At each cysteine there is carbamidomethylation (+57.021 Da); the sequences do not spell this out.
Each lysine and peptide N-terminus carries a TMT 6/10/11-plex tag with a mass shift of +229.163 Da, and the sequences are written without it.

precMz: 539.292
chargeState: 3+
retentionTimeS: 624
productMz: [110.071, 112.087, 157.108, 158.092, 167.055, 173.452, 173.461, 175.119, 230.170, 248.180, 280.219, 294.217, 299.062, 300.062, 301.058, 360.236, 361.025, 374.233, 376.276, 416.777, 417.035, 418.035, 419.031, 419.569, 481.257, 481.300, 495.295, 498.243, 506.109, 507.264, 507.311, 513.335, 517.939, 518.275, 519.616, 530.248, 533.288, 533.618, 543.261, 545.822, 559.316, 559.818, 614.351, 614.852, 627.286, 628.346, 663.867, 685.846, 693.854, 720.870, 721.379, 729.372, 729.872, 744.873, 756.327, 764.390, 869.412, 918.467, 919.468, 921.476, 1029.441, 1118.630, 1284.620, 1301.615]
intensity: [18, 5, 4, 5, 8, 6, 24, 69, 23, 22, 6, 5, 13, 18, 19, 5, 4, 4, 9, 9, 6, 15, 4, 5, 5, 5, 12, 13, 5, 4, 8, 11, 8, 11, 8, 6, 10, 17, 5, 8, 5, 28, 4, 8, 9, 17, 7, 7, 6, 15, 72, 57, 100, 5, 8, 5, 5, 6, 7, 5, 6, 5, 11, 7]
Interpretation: KCIEEHADR (high)
Mods: only the fixed ones; Calculated monoisotopic mass: 1614.8554 Da; Bonds covered: 8 of 8; Species: Homo sapiens; Residues the ladder does not order: none
Ion assignments: 175.119 is y1, 498.243 is y4, 627.286 is y5, 756.327 is y6, 869.412 is y7, 1029.441 is y8, 294.217 is b1(2+), 374.233 is b2(2+), 495.295 is b4(2+), 1118.630 is b5, 559.818 is b5(2+), 628.346 is b6(2+), 663.867 is b7(2+), 721.379 is b8(2+), 157.108 is y1-18, 158.092 is y1-17, 533.288 is precursor-18(3+), 533.618 is precursor-17(3+), 110.071 is immonium H, 112.087 is immonium R-17, 230.170 is intact tag

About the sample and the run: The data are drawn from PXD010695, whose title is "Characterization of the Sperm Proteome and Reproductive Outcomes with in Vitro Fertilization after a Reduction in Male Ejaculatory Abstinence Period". The material is from Homo sapiens. Sample conditions: material: sperm from semen; clinical group: normal. The peptides result from digestion with trypsin. Instrument used: Orbitrap Fusion. Fragmentation used: HCD.